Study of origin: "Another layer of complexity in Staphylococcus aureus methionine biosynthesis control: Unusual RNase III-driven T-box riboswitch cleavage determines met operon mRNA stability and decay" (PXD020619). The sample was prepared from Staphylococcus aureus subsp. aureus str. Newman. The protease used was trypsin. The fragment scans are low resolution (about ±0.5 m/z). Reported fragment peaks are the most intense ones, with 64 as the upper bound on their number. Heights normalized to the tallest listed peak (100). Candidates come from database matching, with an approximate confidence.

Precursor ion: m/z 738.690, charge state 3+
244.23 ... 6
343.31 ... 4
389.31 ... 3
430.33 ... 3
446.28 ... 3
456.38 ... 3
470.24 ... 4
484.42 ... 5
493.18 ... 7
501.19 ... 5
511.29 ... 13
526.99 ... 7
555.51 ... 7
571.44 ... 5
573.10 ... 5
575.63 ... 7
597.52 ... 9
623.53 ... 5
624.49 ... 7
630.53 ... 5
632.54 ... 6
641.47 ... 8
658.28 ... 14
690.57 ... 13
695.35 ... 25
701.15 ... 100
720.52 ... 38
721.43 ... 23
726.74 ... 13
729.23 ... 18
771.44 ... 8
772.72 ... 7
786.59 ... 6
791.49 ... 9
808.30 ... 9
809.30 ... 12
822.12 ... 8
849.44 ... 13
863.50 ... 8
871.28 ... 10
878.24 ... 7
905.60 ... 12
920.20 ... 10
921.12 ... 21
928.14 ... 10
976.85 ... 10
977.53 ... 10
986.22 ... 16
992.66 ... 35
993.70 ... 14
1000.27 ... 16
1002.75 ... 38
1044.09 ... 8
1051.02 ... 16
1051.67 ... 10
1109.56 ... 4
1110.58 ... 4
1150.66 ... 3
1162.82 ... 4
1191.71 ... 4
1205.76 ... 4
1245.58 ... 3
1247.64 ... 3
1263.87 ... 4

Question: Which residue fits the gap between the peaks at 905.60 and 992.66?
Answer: The match is serine (S): gap 87.06, residue mass 87.03.

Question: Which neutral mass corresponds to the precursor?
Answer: That works out to 2213.048 Da: (m/z − 1.00728) × 3.

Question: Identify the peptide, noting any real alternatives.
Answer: IPYDC(+57.02)C(+57.02)KDGISNTFSIVPK [near certain]

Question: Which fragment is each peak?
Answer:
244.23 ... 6 [y2]
343.31 ... 4 [y3]
389.31 ... 3 [?]
430.33 ... 3 [?]
446.28 ... 3 [?]
456.38 ... 3 [y4]
470.24 ... 4 [?]
484.42 ... 5 [?]
493.18 ... 7 [?]
501.19 ... 5 [?]
511.29 ... 13 [?]
526.99 ... 7 [b8++]
555.51 ... 7 [b9++]
571.44 ... 5 [?]
573.10 ... 5 [?]
575.63 ... 7 [?]
597.52 ... 9 [?]
623.53 ... 5 [?]
624.49 ... 7 [?]
630.53 ... 5 [y12-H2O++]
632.54 ... 6 [?]
641.47 ... 8 [?]
658.28 ... 14 [?]
690.57 ... 13 [y6]
695.35 ... 25 [?]
701.15 ... 100 [y18+++]
720.52 ... 38 [?]
721.43 ... 23 [?]
726.74 ... 13 [?]
729.23 ... 18 [?]
771.44 ... 8 [?]
772.72 ... 7 [?]
786.59 ... 6 [?]
791.49 ... 9 [y7]
808.30 ... 9 [?]
809.30 ... 12 [b6]
822.12 ... 8 [?]
849.44 ... 13 [?]
863.50 ... 8 [y15++]
871.28 ... 10 [?]
878.24 ... 7 [?]
905.60 ... 12 [y8]
920.20 ... 10 [?]
921.12 ... 21 [y16++]
928.14 ... 10 [?]
976.85 ... 10 [?]
977.53 ... 10 [?]
986.22 ... 16 [b17++]
992.66 ... 35 [y9]
993.70 ... 14 [y9 isotope]
1000.27 ... 16 [?]
1002.75 ... 38 [y17++]
1044.09 ... 8 [?]
1051.02 ... 16 [y18++]
1051.67 ... 10 [?]
1109.56 ... 4 [b9]
1110.58 ... 4 [?]
1150.66 ... 3 [?]
1162.82 ... 4 [y11]
1191.71 ... 4 [?]
1205.76 ... 4 [?]
1245.58 ... 3 [?]
1247.64 ... 3 [?]
1263.87 ... 4 [?]

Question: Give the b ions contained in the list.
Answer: b6, b8, b9 and b17.

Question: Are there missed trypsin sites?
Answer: 1 missed: after K7.

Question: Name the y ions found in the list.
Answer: y2, y3, y4, y6, y7, y8, y9, y11, y15, y16, y17 and y18.

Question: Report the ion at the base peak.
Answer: m/z 701.15 corresponds to y18+++, i.e. the last 18 residues (PYDCCKDGISNTFSIVPK), charge 3+.